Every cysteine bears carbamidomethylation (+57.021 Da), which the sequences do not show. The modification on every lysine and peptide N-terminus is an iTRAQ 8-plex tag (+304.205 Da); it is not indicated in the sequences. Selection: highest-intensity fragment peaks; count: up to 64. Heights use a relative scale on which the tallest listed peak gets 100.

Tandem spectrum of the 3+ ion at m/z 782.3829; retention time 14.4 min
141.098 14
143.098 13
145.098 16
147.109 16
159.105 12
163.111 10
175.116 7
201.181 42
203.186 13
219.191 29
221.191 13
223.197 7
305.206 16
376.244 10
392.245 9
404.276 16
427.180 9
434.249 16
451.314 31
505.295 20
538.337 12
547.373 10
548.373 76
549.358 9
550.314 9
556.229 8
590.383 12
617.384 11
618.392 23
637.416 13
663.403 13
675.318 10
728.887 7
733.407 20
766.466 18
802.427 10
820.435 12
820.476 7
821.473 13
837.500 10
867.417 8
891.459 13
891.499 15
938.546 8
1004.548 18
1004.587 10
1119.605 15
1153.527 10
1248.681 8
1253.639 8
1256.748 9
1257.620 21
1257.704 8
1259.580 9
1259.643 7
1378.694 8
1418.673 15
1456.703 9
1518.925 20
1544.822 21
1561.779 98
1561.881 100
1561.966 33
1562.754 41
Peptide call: EALN(deam)SALDEEM(ox)SADPK 98%
Modified residues: deamidation on N4 and oxidation on M11; Chemical formula: C84[13C]14H161N23[15N]2O38S; Calculated mass: 2344.1565 Da; Error: -12.6 ppm; Bond coverage: 11 of 15; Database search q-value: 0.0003; Neutral mass: 2344.127 Da; Order not fixed by the main ion series: L3-N4, E9-M11, S12-A13
Assignments:
434.249: b1
451.314: y1
505.295: b2
548.373: y2
590.383: a3
663.403: y3
733.407: b4
802.427: b5-H2O
820.435: b5
821.473: y5
891.459: b6
1004.548: b7
1119.605: b8

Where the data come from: The sample was sourced from Arachis hypogaea. Conditions of this sample: run type: fraction series; material: shell; extract: high-pH reversed-phase peptide fraction; itraq channels: mixed treatment conditions. Proteolytic enzyme: trypsin. The peptides were measured on TripleTOF 5600.